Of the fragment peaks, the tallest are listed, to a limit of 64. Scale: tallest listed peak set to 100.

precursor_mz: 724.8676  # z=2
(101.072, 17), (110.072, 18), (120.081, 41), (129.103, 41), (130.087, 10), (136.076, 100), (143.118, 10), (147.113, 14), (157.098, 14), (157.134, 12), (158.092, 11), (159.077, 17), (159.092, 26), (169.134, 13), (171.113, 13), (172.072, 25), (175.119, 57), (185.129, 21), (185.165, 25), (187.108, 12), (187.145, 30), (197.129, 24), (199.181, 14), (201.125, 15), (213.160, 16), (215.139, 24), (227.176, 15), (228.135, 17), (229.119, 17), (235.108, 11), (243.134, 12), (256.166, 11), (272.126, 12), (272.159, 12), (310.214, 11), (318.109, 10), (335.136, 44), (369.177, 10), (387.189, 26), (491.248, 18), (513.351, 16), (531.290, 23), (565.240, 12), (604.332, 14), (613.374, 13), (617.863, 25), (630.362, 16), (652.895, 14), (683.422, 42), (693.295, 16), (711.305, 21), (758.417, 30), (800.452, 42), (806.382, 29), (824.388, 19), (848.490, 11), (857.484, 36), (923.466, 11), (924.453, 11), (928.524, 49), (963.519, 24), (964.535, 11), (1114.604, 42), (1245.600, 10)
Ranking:
1. NGYWAVQVGLGER (0.99)
Chemical formula: C65H97N19O19
Calculated mass: 1447.7208 Da
Precursor error: -0.1 ppm
Share of listed intensity explained: 36%
Bonds covered: 8 of 12
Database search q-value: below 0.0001
From protein: Large ribosomal subunit protein uL3m (mrpl9, Q1K8T6)
Residues whose order the peaks leave open: N1-G2, G9-E12
Ions assigned: 175.12 = y1, 531.29 = y5, 630.36 = y6, 758.42 = y7, 857.48 = y8, 928.52 = y9, 1114.60 = y10, 172.07 = b2, 335.14 = b3, 158.09 = y1-NH3, 318.11 = b3-NH3, 228.14 = GLG internal, 101.07 = imm. Q, 136.08 = imm. Y, 159.09 = imm. W

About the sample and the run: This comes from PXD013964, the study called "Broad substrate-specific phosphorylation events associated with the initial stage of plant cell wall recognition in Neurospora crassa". Species: Neurospora crassa. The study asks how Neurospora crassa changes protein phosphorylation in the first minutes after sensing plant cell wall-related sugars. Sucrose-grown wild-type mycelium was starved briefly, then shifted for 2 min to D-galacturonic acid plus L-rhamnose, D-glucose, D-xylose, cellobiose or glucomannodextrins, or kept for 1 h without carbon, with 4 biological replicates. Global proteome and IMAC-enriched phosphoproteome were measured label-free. Experimental condition: strain: FGSC 2489; genotype: wild type; medium: Vogel's salts, pre-grown on 2% sucrose; treatment: cellobiose; dose: 0.5%; time: 2 minute. Peptides were generated by digestion with trypsin. Instrument: Q Exactive.